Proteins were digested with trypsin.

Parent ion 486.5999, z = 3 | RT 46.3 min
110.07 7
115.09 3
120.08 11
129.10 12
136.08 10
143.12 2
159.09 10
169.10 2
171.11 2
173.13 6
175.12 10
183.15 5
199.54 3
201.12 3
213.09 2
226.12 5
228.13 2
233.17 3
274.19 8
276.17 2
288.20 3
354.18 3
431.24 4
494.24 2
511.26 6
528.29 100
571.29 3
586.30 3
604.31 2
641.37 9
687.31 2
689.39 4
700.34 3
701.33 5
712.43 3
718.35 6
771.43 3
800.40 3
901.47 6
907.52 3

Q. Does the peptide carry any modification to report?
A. None.

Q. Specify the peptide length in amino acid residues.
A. 13 residues.

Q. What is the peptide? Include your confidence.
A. INTFGANVIPQQR
Assignment confidence: very strong, 99%

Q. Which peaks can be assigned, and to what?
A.
* 120.08 = F immonium
* 175.12 = y1
* 226.12 = PQ internal
* 228.13 = b2
* 354.18 = PQQ internal
* 431.24 = y3
* 511.26 = y4-NH3
* 528.29 = y4
* 586.30 = b6-H2O
* 604.31 = b6
* 641.37 = y5
* 700.34 = b7-H2O
* 701.33 = b7-NH3
* 718.35 = b7
* 800.40 = b8-NH3

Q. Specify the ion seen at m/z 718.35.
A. Ion: b7. m/z: 718.35. Corresponds to the first 7 residues (INTFGAN), charge 1+.

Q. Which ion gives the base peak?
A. At m/z 528.29: y4, corresponding to the last 4 residues (PQQR), charge 1+.

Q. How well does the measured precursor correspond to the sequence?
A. Using the theoretical m/z of 486.6002, one obtains an error of -0.5 ppm.